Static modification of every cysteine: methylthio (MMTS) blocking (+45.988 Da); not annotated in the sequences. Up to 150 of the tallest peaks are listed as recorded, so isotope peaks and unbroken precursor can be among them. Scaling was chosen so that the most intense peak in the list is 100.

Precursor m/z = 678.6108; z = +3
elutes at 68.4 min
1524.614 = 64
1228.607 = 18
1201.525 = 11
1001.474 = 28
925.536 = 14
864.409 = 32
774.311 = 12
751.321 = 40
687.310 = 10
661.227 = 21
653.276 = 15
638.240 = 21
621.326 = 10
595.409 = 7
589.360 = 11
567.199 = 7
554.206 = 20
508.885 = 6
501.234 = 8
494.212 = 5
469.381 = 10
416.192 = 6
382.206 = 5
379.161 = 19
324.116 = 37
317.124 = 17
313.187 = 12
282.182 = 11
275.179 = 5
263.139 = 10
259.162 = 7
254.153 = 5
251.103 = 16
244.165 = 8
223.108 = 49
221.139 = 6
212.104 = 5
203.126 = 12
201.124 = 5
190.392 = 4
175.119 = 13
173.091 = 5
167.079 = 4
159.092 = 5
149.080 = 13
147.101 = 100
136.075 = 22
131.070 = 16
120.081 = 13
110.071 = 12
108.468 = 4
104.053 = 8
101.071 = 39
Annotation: 1524.614: y_13+, 223.108: a_2+, 751.321: y_6+, 101.071: imm. Q, 324.116: y_2+, 864.409: y_7+, 1001.474: y_8+, 136.075: imm. Y, 638.240: y_5+, 661.227: int PGGCYH, 379.161: b_3+, 251.103: b_2+, 175.119: y_1+, 313.187: int LAQ, 110.071: imm. H, 501.234: y_8++, 104.053: imm. M, 567.199: y_4+, 212.104: int PGG
Suggested sequence: SYQMPGGCYHILAQDCR
Certainty: 99%
Mods: only the fixed ones | Chemical formula: C84H128N24O25S5 | Calculated monoisotopic mass: 2032.8086 Da | Precursor error: +1.0 ppm | Cleavages seen: 10 of 16 | Observed mass: 2032.811 Da | Peptide ends: one end was not made by the enzyme

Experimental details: The sample is from Acipenser baerii. Protease for the digest: trypsin. Recorded on Orbitrap Exploris 480.